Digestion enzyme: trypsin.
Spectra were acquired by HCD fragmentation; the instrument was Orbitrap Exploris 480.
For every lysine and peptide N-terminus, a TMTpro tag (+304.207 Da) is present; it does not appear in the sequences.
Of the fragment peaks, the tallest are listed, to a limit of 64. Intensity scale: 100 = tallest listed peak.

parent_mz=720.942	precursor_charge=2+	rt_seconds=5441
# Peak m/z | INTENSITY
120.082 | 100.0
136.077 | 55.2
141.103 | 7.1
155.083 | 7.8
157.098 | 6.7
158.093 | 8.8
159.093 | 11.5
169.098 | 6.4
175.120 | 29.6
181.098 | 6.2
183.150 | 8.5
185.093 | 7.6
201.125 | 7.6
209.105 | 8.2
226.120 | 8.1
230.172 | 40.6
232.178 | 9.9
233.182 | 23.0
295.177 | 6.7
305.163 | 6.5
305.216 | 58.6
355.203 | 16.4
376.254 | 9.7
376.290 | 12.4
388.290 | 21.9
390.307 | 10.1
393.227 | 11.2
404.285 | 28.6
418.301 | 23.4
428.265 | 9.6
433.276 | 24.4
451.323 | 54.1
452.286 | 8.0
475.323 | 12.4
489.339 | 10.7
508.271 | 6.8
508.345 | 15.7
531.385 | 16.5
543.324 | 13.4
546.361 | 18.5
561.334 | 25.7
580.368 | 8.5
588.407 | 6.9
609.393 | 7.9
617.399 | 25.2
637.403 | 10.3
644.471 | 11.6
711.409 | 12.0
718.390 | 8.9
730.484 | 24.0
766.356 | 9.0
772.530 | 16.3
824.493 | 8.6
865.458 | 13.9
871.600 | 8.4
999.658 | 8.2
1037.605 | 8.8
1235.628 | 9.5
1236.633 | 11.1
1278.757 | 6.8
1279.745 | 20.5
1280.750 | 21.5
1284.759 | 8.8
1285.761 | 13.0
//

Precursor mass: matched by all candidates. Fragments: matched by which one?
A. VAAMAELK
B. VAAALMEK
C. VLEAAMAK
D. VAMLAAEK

Best fit: B
The b and y ions that match come to 5 for A, 10 for B, 3 for C and 5 for D.

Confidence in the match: strong, 90%
Labelled peaks:
  305.216 cleaved tag
  376.290 a1
  404.285 b1
  451.323 y1
  475.323 b2
  546.361 b3
  580.368 y2
  617.399 b4
  711.409 y3
  730.484 b5
  824.493 y4
  1037.605 y7